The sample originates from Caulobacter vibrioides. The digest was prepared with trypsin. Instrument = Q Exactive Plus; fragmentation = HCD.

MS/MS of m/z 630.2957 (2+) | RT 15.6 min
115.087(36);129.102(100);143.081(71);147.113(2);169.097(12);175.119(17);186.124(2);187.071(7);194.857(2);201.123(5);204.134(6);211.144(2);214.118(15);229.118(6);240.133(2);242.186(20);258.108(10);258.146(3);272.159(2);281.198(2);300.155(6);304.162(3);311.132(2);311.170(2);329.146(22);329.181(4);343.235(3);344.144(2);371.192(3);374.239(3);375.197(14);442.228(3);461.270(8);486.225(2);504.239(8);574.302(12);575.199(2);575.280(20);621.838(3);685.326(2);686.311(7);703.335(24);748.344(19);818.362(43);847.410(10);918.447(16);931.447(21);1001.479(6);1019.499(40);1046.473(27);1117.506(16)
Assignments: 175.119 is y1 +R, 304.162 is y2 +E, 375.197 is y3 +A, 504.239 is y4 +E, 575.280 is y5 +A, 703.335 is y6 +Q, 818.362 is y7 +D, 931.447 is y8 +L, 1046.473 is y9 +D, 1117.506 is y10 +A, 143.081 is b2 +AA, 214.118 is b3 +A, 329.146 is b4 +D, 442.228 is b5 +L, 486.225 is y4-18, 686.311 is y6-17, 311.132 is b4-18, 115.087 is a2, 186.124 is a3, 187.071 is internal AD, 201.123 is internal DL-28, 229.118 is internal DL, 258.108 is internal AAD, 300.155 is internal ADL, 344.144 is internal DLD, 371.192 is internal AADL
Likeliest peptide: AAADLDQAEAER
Probability: 99%
Alternatives: n/a
Modifications: none; Share of listed intensity explained: 58%; Bond coverage: 10 of 11; From protein: Signal recognition particle protein (srp, A0A0H3CCF4); Taxon: Caulobacter vibrioides; Measured neutral mass: 1258.577 Da
Probable co-eluting peptide: IKTAVGDDSGLGK/2 at m/z 630.84, with 147.113 is y1, 204.134 is y2, 242.186 is b2, 343.235 is b3, 374.239 is y4, 461.270 is y5, 748.344 is y8, 847.410 is y9, 918.447 is y10, 1019.499 is y11